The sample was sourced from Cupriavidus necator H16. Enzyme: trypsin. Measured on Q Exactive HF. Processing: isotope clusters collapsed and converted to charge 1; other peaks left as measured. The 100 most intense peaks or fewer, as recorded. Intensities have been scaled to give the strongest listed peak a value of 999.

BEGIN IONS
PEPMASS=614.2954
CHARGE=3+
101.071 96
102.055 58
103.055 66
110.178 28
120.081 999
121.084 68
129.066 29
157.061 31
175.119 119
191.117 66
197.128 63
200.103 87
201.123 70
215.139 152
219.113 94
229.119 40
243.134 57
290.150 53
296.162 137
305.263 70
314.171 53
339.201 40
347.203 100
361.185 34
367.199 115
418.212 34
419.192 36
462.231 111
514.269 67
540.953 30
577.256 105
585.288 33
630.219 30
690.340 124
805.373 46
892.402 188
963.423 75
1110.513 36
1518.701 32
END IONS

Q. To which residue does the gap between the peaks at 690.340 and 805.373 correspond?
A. The spacing of 115.033 matches aspartate (D), whose residue mass is 115.027.

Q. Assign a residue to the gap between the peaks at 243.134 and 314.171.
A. Gap: 71.037 | Match: alanine (A) | Residue mass: 71.037

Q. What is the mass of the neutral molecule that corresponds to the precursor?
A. Take the m/z, subtract 1.00728, multiply what remains by 3, and you get 1839.864 Da.

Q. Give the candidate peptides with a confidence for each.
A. ELAAFAQFASDLDDATR (prob. 0.99)

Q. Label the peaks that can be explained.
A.
| m/z | ion |
|---|---|
| 101.071 | imm. Q |
| 102.055 | a(1)+ |
| 120.081 | imm. F |
| 121.084 | imm. F M+1 |
| 175.119 | y(1)+ |
| 191.117 | internal-AF-CO |
| 200.103 | internal-AQ |
| 201.123 | internal-DL-CO |
| 215.139 | a(2)+ |
| 219.113 | internal-AF |
| 229.119 | internal-DL |
| 243.134 | b(2)+ |
| 290.150 | internal-AAF |
| 296.162 | b(3)-H2O+ |
| 314.171 | b(3)+ |
| 347.203 | y(3)+ |
| 361.185 | internal-AAFA |
| 367.199 | b(4)-H2O+ |
| 418.212 | internal-AFAQ |
| 462.231 | y(4)+ |
| 514.269 | b(5)-H2O+ |
| 577.256 | y(5)+ |
| 690.340 | y(6)+ |
| 805.373 | y(7)+ |
| 892.402 | y(8)+ |
| 1110.513 | y(10)+ |

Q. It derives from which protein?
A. ATP synthase subunit alpha (atpA, Q0K5M5), residues 402 to 418.

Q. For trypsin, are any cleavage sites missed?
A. None were missed.

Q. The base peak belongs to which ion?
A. The ion at m/z 120.081 is imm. F, corresponding to the immonium ion of phenylalanine.